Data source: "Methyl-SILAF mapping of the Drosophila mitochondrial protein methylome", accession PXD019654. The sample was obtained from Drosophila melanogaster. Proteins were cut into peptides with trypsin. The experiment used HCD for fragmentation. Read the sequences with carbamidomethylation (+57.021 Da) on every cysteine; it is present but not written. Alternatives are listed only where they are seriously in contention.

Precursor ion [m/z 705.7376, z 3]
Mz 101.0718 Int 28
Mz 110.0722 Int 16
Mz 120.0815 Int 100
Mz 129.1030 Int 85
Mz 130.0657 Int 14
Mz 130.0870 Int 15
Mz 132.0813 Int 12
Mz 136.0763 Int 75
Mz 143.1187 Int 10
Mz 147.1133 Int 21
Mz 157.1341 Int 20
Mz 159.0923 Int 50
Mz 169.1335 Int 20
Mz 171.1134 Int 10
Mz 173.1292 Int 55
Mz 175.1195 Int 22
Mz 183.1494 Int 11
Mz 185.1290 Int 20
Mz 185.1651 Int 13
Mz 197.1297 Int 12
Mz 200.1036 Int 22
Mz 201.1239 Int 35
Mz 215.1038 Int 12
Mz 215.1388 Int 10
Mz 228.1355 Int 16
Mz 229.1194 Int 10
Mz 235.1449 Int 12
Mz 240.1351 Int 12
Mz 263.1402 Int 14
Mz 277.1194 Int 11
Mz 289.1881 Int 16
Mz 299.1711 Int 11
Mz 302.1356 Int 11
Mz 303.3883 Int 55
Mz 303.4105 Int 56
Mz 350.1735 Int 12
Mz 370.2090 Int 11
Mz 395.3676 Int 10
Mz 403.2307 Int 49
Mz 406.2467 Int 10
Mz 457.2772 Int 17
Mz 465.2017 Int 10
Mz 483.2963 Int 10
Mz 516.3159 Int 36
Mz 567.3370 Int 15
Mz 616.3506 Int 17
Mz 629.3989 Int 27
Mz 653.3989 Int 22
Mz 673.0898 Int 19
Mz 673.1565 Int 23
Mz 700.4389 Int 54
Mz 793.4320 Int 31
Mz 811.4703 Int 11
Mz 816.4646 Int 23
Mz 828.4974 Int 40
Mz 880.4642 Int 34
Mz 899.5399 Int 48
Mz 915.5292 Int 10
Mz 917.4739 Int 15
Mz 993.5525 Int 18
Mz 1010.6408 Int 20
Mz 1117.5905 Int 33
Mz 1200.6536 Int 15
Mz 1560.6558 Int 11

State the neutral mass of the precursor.
2114.191 Da, from (m/z − 1.00728) × 3.

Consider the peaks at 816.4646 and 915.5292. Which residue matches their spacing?
Gap 99.0646: valine (V), residue mass 99.0684.

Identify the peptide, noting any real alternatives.
TVKQPVYVSDVAQAIINAAK (high)

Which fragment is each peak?
Imm-Q 101.07; y1-H2O 129.10; y1-NH3 130.09; Imm-Y 136.08; y1 147.11; a2 173.13; b2 201.12; y3 289.19; internal VAQ 299.17; internal VSD 302.14; internal YVS 350.17; internal VAQA 370.21; y4 403.23; b4 457.28; internal YVSD 465.20; y5 516.32; y6 629.40; b6 653.40; y7 700.44; y8-NH3 811.47; b7 816.46; y8 828.50; y9 899.54; b8 915.53; b10 1117.59; y12 1200.65

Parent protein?
NADH dehydrogenase [ubiquinone] 1 alpha subcomplex subunit 9, mitochondrial (CG6020-RA, A0A024E3A5), residues 254 to 273; the same sequence is also encoded elsewhere (other genes: 2).